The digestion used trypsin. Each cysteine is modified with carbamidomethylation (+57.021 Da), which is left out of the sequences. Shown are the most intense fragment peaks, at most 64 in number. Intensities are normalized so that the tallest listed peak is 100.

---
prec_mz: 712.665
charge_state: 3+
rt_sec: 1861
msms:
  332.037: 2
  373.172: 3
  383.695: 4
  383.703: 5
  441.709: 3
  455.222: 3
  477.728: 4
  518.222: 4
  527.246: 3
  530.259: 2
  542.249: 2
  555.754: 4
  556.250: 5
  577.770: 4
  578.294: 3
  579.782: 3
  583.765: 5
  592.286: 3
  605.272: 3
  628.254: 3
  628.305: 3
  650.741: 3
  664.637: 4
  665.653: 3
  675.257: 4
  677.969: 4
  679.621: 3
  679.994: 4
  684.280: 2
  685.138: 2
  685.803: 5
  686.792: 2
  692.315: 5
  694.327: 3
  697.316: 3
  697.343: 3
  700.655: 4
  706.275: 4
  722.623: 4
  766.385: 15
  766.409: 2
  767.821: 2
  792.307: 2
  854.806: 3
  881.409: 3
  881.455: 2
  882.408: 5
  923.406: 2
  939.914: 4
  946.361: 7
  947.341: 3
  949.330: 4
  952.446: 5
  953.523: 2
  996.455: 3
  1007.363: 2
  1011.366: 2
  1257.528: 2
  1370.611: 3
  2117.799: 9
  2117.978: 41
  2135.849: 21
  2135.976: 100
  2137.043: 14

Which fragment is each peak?
556.250 y4, 766.385 y6, 383.695 y6²⁺, 881.409 y7, 952.446 y8, 527.246 y9²⁺, 577.770 y10²⁺, 882.408 y14²⁺, 939.914 y15²⁺, 996.455 y16²⁺, 373.172 b4, 542.249 b9²⁺, 1370.611 b12, 685.803 b12²⁺, 583.765 b10-H2O²⁺, 679.994 p-H3PO4³⁺, 2135.976 p

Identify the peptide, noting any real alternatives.
GSLDY[Phospho]RPLTTADPIDEHR, very strong

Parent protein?
Kinesin-like protein KIF2A (KIF2A, O00139), residues 206 to 223.

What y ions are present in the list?
y4, y6, y7, y8, y9, y10, y14, y15 and y16.

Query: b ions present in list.
b4, b9 and b12.